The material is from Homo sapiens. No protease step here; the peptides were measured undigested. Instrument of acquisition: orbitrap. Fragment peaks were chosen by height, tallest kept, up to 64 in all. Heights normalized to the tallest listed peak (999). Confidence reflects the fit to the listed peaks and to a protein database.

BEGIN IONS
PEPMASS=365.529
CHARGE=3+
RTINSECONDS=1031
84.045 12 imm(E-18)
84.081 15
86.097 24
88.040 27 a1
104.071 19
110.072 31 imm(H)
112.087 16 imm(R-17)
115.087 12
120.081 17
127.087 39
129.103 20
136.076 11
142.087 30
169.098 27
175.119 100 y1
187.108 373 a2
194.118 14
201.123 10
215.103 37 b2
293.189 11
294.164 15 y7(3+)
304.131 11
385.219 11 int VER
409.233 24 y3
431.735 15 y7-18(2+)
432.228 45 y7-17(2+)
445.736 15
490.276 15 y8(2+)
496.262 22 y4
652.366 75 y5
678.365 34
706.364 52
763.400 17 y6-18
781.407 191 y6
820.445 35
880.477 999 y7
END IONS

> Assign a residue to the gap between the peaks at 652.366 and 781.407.
They sit 129.041 apart, and that matches glutamate (E) (residue mass 129.043).

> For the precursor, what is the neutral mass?
From (m/z − 1.00728) × 3 we get 1093.565 Da.

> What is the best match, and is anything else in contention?
DVVERSPHR
ID confidence: very strong